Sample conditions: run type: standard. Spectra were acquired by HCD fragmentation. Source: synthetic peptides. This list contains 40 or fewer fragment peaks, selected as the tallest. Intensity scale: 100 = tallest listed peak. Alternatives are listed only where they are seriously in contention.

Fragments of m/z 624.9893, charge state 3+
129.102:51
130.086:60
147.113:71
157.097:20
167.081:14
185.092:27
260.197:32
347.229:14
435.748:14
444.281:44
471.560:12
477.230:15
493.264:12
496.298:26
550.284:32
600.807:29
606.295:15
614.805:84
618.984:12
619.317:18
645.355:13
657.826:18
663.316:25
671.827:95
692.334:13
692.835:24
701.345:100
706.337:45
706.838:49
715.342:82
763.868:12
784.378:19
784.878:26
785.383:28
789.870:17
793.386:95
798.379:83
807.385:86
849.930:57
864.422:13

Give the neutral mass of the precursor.
It comes to 1871.946 Da, via (m/z − 1.00728) × 3.

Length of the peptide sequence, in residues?
Residue count: 17.

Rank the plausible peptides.
RRLSPSNSSNENSPSIK, near certain

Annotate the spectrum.
m/z 147.113: y1
m/z 260.197: y2
m/z 347.229: y3
m/z 444.281: y4
m/z 645.355: y6
m/z 493.264: b9^2
m/z 550.284: b10^2
m/z 614.805: b11^2
m/z 671.827: b12^2
m/z 715.342: b13^2
m/z 763.868: b14^2
m/z 807.385: b15^2
m/z 129.102: y1-H2O
m/z 130.086: y1-NH3
m/z 849.930: y16-H2O^2
m/z 496.298: b4-NH3
m/z 606.295: b11-NH3^2
m/z 663.316: b12-NH3^2
m/z 706.337: b13-H2O^2
m/z 798.379: b15-H2O^2
m/z 618.984: p-H2O^3
m/z 619.317: p-NH3^3
m/z 157.097: internal SP-CO
m/z 167.081: internal SP-H2O
m/z 185.092: internal SP
m/z 706.838: b13-H2O^2+i

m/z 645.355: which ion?
The ion y6 gives the peak at m/z 645.355; it corresponds to the last 6 residues (NSPSIK), charge 1+.

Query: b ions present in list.
b9, b10, b11, b12, b13, b14 and b15.